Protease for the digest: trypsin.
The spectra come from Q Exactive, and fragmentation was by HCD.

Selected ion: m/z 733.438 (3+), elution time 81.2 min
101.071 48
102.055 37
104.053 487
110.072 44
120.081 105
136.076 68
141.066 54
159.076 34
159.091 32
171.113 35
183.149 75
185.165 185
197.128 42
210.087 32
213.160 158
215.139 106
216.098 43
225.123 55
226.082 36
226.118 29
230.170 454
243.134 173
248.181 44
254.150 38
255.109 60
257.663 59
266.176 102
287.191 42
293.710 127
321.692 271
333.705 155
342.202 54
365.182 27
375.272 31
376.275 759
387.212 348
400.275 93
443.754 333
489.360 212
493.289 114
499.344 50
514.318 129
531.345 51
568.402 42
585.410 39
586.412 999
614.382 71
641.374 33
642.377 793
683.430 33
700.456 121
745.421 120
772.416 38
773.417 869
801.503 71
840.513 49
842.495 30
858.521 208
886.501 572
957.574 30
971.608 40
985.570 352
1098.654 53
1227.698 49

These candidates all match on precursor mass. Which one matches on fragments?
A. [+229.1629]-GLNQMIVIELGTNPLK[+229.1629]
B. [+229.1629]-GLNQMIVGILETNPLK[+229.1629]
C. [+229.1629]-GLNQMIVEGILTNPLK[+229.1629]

A. Series b and y, matched ions: 17 for A, 13 for B and 13 for C.

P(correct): 99%
Peaks accounted for:
376.275,y1
489.360,y2
586.412,y3
293.710,y3^2
700.456,y4
801.503,y5
858.521,y6
971.608,y7
287.191,b1
400.275,b2
514.318,b3
642.377,b4
773.417,b5
886.501,b6
985.570,b7
1098.654,b8
1227.698,b9
568.402,y3-18
683.430,y4-17
840.513,y6-18
614.382,a4
745.421,a5
957.574,a7
141.066,internal GT-18
159.076,internal GT
171.113,internal LG
185.165,internal IV-28
213.160,internal IV
215.139,internal IE-28
216.098,internal TN
225.123,internal IE-18
243.134,internal IE
342.202,internal VIE
101.071,immonium Q
102.055,immonium E
104.053,immonium M
230.170,tag ion